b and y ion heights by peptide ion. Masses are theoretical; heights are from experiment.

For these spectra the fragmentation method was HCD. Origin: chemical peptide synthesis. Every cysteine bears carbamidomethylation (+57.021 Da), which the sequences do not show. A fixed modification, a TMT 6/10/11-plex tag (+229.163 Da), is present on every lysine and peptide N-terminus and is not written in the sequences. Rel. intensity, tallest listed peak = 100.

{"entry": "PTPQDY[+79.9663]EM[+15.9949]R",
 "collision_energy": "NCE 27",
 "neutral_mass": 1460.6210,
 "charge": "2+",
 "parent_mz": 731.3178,
 "mz_array": [175.119, 322.154, 428.271, 653.382, 694.227, 768.409, 1011.439, 1034.365, 1140.481, 1287.517],
 "intensity_array": [29, 43, 100, 11, 70, 85, 4, 27, 26, 6],
 "assignment": ["y1", "y2", "b2", "b4", "y4", "b5", "b6", "y7", "b7", "b8"]}

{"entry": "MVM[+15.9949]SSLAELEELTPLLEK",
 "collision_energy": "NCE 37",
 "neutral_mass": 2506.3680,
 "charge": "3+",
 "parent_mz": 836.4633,
 "mz_array": [361.211, 376.276, 414.773, 460.279, 505.318, 607.315, 618.402, 694.347, 731.486, 781.379, 828.539, 894.463, 929.587, 965.500, 1042.671, 1094.542, 1171.714, 1207.626, 1465.712],
 "intensity_array": [5, 38, 7, 7, 29, 5, 32, 8, 13, 14, 100, 25, 22, 20, 6, 44, 4, 7, 4],
 "assignment": ["b1", "y1", "y5^2", "b2", "y2", "b3", "y3", "b4", "y4", "b5", "y5", "b6", "y6", "b7", "y7", "b8", "y8", "b9", "b11"]}

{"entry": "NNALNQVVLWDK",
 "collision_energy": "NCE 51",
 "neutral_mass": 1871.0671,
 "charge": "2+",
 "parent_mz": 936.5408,
 "mz_array": [344.213, 376.276, 458.256, 491.303, 529.293, 642.377, 677.382, 756.420, 790.466, 884.479],
 "intensity_array": [76, 34, 100, 7, 71, 25, 4, 31, 1, 13],
 "assignment": ["b1", "y1", "b2", "y2", "b3", "b4", "y3", "b5", "y4", "b6"]}

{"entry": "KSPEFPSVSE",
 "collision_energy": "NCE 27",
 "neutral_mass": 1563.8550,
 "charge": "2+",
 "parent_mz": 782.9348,
 "mz_array": [148.060, 235.092, 334.161, 518.246, 524.316, 572.842, 587.428, 616.358, 665.314, 665.892, 674.460, 709.408, 891.409, 900.555, 978.441, 1047.624, 1231.709],
 "intensity_array": [3, 11, 4, 33, 65, 21, 11, 82, 7, 100, 10, 56, 3, 17, 2, 35, 4],
 "assignment": ["y1", "y2", "y3", "y5", "b5^2", "b6^2", "b1", "b7^2", "y6", "b8^2", "b2", "b9^2", "y8", "b4", "y9", "b5", "b7"]}

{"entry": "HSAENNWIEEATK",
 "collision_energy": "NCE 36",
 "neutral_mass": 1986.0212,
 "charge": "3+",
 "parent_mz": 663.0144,
 "mz_array": [227.634, 239.165, 263.153, 327.674, 367.229, 376.276, 384.696, 441.717, 454.261, 460.269, 477.323, 525.298, 534.757, 548.361, 610.330, 654.341, 655.820, 677.403, 767.391, 768.384, 806.446, 882.427, 919.530, 1068.506, 1105.609, 1181.590],
 "intensity_array": [3, 2, 4, 13, 18, 72, 41, 77, 16, 1, 64, 16, 30, 55, 1, 26, 2, 44, 3, 29, 86, 100, 25, 15, 2, 3],
 "assignment": ["b2^2", "y2^2", "b3^2", "b4^2", "b1", "y1", "b5^2", "b6^2", "b2", "y6^2", "y2", "b3", "b7^2", "y3", "y8^2", "b4", "b9^2", "y4", "y11^2", "b5", "y5", "b6", "y6", "b7", "y7", "b8"]}

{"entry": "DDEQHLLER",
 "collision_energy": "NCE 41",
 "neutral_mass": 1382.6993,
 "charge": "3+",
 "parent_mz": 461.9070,
 "mz_array": [175.119, 304.162, 334.198, 345.197, 417.246, 427.696, 460.224, 530.330, 589.267, 605.301, 667.389, 717.325, 795.447, 854.384],
 "intensity_array": [62, 14, 8, 20, 51, 5, 100, 66, 61, 2, 17, 43, 2, 2],
 "assignment": ["y1", "y2", "y5^2", "b1", "y3", "b5^2", "b2", "y4", "b3", "b8^2", "y5", "b4", "y6", "b5"]}